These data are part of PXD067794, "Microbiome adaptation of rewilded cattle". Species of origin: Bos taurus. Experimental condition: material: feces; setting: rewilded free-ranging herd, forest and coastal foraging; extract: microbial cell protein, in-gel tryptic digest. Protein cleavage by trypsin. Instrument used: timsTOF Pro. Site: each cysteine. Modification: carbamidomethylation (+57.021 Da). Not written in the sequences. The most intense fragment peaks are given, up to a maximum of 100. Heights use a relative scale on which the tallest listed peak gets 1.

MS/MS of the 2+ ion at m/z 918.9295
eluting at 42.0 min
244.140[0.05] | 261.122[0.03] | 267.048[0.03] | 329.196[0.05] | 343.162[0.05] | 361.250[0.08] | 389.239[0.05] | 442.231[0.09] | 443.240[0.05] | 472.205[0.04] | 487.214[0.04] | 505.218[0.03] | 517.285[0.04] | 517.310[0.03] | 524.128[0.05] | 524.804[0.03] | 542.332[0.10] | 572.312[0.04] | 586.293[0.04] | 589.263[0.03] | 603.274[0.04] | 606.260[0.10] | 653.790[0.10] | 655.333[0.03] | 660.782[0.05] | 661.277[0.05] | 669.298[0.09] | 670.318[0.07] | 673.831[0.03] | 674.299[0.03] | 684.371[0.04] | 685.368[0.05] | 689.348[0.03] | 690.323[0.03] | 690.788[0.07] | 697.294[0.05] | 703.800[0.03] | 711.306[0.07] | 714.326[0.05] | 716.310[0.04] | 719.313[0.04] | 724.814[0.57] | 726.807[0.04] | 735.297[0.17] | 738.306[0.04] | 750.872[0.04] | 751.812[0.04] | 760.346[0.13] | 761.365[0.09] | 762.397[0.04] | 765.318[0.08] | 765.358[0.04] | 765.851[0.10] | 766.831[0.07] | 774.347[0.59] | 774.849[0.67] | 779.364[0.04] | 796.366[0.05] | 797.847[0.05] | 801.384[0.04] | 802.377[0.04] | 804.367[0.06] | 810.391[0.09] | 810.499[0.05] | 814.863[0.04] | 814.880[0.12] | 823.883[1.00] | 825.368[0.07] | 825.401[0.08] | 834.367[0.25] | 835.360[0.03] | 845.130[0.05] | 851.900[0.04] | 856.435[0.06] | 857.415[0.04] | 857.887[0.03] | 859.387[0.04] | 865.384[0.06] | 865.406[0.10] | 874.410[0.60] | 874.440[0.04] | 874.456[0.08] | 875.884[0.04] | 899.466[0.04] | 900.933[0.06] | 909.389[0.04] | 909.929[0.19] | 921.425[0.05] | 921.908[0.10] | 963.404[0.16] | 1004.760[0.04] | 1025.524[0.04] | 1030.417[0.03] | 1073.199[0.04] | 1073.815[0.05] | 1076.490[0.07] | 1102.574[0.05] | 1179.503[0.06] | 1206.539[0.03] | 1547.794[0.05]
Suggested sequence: KCDTTEVELEDQVVTA, almost certain, 99%
Modifications: only the fixed ones
Molecular formula: C75H125N19O32S
Mass error: -0.8 ppm
Cleavages seen: 11 of 15
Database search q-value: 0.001
Protein's organism: Bos taurus
Matched peaks:
- DQV internal, 343.162
- y4, 389.239
- DQVV internal, 442.231
- EDQV internal, 472.205
- b10++, 603.274
- b5, 606.260
- b11++, 660.782
- b12-NH3++, 716.310
- b12++, 724.814
- b6, 735.297
- y7, 761.365
- b13-H2O++, 765.358
- b13++, 774.347
- b13++ M+1, 774.849
- b14-H2O++, 814.880
- b14++, 823.883
- b7, 834.367
- y8-H2O, 856.435
- y8-NH3, 857.415
- b15-H2O++, 865.406
- b15++, 874.410
- y8, 874.456
- prec-H2O++, 909.929
- b8, 963.404
- b9, 1076.490
- y10, 1102.574